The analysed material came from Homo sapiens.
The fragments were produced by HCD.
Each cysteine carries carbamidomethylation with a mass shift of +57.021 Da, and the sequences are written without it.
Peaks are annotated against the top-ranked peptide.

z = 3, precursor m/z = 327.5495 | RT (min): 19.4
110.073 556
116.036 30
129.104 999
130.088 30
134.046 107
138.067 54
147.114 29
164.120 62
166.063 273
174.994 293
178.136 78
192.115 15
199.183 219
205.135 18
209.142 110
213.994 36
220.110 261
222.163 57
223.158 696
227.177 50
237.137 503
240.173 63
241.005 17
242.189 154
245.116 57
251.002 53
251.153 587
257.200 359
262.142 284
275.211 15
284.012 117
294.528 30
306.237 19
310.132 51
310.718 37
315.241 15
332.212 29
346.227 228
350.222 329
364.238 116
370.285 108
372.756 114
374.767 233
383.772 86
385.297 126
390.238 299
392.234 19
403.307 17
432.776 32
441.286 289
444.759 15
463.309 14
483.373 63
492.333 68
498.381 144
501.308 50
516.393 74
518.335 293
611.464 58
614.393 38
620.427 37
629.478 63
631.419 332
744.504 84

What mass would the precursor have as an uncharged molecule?
Applying (m/z − 1.00728) × 3 yields 979.627 Da.

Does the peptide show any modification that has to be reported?
No modifications to list.

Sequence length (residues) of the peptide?
Number of residues: 8.

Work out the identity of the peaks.
- y1+, 134.046
- y2+, 262.142
- y3+, 390.238
- y4+, 518.335
- y5+, 631.419
- y6+, 744.504
- y6++, 372.756
- y7++, 441.286
- y7+++, 294.528
- b2+, 237.137
- b3+, 350.222
- b4+, 463.309
- y1-H2O+, 116.036
- y2-NH3+, 245.116
- y4-NH3+, 501.308
- y5-NH3+, 614.393
- y7-NH3++, 432.776
- b3-H2O+, 332.212
- a2+, 209.142
- internal-II-CO, 199.183
- internal-HI-CO, 223.158
- internal-II, 227.177
- internal-IK, 242.189
- internal-HI, 251.153
- internal-KK, 257.200
- internal-HII, 364.238
- internal-IKK, 370.285
- internal-KKK, 385.297
- internal-IIKK, 483.373
- internal-HIIK, 492.333
- internal-IKKK, 498.381
- Imm-H, 110.073

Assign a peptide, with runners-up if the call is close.
VHIIKKKD
Estimated confidence: high, 99%